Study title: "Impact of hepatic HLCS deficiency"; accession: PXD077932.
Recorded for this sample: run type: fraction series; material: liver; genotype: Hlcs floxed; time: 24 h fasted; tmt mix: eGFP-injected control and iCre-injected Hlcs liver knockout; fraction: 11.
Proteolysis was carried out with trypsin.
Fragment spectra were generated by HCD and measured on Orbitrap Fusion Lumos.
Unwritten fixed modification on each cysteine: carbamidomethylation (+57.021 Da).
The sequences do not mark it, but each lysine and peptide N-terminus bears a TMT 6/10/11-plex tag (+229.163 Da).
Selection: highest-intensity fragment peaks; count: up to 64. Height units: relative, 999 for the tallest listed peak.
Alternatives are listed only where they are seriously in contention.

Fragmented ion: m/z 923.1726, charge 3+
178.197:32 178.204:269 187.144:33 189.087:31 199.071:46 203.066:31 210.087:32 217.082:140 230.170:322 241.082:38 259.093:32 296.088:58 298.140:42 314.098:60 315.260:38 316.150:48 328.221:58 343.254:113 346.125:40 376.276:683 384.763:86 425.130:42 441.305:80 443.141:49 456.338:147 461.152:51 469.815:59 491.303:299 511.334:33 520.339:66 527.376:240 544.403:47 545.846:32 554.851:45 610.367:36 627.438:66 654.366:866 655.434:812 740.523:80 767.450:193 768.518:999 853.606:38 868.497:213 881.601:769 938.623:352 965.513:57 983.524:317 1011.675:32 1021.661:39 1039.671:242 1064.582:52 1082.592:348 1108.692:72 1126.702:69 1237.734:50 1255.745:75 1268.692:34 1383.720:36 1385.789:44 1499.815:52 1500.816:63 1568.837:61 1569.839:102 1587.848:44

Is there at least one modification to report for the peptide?
No modification to report.

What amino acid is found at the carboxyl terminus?
K, that is, lysine.

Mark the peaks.
y1 = 376.276, y2 = 491.303, y3 = 654.366, y4 = 767.450, y5 = 868.497, y6 = 983.524, y7 = 1082.592, y9 = 1268.692, y10 = 1383.720, b1 = 343.254, b2 = 456.338, b3 = 527.376, b4 = 655.434, b5 = 768.518, b6 = 881.601, b7 = 938.623, b8 = 1039.671, b9 = 1126.702, b10 = 1255.745, b12 = 1499.815, y6-H2O = 965.513, y7-H2O = 1064.582, b8-H2O = 1021.661, b9-H2O = 1108.692, b10-H2O = 1237.734, b13-H2O = 1568.837, a1 = 315.260, a4 = 627.438, a5 = 740.523, a6 = 853.606, a8 = 1011.675, int. TS = 189.087, int. SE-H2O = 199.071, int. DS = 203.066, int. SE = 217.082, int. EE-H2O = 241.082, int. EE = 259.093, int. VDT-H2O = 298.140, int. VDT = 316.150, int. SEE = 346.125, int. SEED = 461.152, whole tag = 230.170, b12 M+1 = 1500.816, b13-H2O M+1 = 1569.839

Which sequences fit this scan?
- LLAQLLGTSEEDSVVDTIYDK (high, 99%)

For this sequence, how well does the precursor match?
Theory gives m/z 923.1721; the error is then +0.5 ppm.

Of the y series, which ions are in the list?
y1, y2, y3, y4, y5, y6, y7, y9 and y10.

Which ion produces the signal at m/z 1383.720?
m/z 1383.720 is identified as y10, representing the last 10 residues (DSVVDTIYDK), charge 1+.

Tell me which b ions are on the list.
b1, b2, b3, b4, b5, b6, b7, b8, b9, b10 and b12.